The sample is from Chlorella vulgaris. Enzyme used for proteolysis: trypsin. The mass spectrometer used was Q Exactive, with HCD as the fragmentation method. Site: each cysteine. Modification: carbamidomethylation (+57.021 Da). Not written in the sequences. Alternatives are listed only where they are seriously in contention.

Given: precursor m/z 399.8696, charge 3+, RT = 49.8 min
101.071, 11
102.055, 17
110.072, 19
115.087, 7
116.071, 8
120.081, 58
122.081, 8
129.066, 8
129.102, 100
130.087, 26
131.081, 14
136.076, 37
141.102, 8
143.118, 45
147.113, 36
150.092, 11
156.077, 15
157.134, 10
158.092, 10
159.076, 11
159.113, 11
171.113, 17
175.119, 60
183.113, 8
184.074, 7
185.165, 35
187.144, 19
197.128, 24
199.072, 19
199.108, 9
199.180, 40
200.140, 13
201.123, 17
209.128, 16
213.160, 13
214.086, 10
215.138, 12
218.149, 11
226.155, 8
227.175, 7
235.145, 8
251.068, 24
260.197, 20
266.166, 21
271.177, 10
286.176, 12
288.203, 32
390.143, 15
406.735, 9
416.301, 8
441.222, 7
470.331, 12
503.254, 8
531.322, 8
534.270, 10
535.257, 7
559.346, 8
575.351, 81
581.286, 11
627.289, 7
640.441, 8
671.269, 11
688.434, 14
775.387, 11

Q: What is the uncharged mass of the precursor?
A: Using (m/z − 1.00728) × 3, the mass is 1196.587 Da.

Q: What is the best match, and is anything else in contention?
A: KFM[+15.9949]EDDKIR 99%

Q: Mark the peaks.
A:
| m/z | ion |
|---|---|
| 175.119 | y1 |
| 288.203 | y2 |
| 416.301 | y3 |
| 531.322 | y4 |
| 266.166 | y4++ |
| 775.387 | y6 |
| 535.257 | y8++ |
| 158.092 | y1-NH3 |
| 271.177 | y2-NH3 |
| 200.140 | y3-NH3++ |
| 503.254 | y8-CH4SO++ |
| 102.055 | immonium E |
| 120.081 | immonium F |

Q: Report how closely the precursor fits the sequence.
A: The calculated m/z is 399.8693, so the error is +0.8 ppm.

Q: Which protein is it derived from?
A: DJ-1/PfpI domain-containing protein (D9Q98_009639, A0A9D4YSF4), residues 70 to 78; the same sequence is also encoded elsewhere (other genes: 1).